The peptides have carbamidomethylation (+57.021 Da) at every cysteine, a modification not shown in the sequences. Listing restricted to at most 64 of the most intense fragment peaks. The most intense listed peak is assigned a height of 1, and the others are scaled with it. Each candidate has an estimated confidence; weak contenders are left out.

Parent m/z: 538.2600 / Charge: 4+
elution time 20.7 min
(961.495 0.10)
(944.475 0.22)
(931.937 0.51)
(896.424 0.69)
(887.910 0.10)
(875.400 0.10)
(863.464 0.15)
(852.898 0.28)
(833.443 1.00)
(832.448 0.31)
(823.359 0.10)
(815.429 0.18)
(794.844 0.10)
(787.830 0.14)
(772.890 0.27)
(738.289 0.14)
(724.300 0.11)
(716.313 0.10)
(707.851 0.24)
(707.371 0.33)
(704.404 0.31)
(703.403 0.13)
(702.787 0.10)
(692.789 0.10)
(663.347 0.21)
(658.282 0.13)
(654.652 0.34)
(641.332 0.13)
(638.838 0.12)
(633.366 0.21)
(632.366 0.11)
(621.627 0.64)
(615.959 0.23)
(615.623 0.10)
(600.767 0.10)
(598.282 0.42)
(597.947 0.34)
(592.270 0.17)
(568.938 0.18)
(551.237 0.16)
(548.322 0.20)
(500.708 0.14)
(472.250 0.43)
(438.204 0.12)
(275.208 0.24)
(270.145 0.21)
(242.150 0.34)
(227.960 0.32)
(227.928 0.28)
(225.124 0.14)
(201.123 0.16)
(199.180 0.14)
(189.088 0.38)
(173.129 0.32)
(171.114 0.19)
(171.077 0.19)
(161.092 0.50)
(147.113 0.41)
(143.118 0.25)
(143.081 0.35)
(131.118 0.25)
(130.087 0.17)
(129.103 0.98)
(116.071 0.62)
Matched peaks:
129.103,y1-H2O
130.087,y1-NH3
147.113,y1
161.092,a2
171.077,b2-H2O
189.088,b2
270.145,b3-H2O
275.208,y2
548.322,y4
568.938,y13^3
597.947,y14^3
598.282,y14^3 13C
621.627,y15^3
638.838,y10^2
654.652,y16^3
663.347,y5
707.371,y11^2
772.890,y12^2
852.898,y13^2
863.464,y7
887.910,y14-NH3^2
896.424,y14^2
931.937,y15^2
Putative peptide: STVASCMHRQETVDCLKK
Conf.: 0.99
Mods: only the fixed ones | Molecular formula: C86H148N28O30S3 | Theoretical neutral mass: 2149.0078 Da | Precursor error: +1.4 ppm | Matched intensity: 47% | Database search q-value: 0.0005 | Measured neutral mass: 2149.011 Da | Residues whose order the peaks leave open: S1-T2, R9-E11, T12-V13, C15-L16

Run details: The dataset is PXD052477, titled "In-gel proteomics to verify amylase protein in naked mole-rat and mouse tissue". The study's record names Mus musculus and Heterocephalus glaber. Experimental condition: extract: in-gel tryptic digest. The proteins underwent trypsin digestion. These are HCD spectra acquired on Orbitrap Exploris 480.